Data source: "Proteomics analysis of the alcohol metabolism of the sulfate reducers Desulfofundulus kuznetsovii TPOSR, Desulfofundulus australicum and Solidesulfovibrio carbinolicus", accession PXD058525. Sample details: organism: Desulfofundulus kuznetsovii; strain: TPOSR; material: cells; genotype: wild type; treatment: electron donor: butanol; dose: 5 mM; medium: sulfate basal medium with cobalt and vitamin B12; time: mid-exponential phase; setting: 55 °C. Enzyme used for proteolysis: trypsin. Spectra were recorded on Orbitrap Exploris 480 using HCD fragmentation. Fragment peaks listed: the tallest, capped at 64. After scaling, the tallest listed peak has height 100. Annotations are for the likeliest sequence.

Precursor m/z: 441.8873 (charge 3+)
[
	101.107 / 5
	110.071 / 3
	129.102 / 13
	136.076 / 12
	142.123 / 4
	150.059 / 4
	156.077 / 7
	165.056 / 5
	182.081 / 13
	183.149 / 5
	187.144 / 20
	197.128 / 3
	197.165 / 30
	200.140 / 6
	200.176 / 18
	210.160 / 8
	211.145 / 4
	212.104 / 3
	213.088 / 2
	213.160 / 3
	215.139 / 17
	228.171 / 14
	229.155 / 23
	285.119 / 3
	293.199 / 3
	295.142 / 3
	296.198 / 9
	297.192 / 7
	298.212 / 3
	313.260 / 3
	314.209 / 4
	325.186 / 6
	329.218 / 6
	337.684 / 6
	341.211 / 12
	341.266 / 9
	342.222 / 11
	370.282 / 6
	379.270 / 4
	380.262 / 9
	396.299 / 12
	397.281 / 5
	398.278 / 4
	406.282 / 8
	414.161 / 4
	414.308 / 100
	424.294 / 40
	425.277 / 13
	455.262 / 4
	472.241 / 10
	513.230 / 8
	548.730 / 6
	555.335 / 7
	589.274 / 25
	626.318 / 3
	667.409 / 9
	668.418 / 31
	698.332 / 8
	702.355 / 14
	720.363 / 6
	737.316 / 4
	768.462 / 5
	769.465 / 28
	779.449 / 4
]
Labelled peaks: y_1 +H at 156.08 | y_2 +E at 285.12 | y_3 +E at 414.16 | y_4 +V at 513.23 | y_5 +I at 626.32 | b_4 at 472.24 | b_6 +PE at 698.33 | y_10-H2O++ at 589.27 | a_1 at 101.11 | imm. H at 110.07
Likeliest peptide: KEDVPEIVEEH
Match probability: 0.85
Modified residues: none | Theoretical neutral mass: 1322.6354 Da | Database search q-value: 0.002 | Neutral mass: 1322.640 Da | Order taken from the database: K1-V4, P5-E6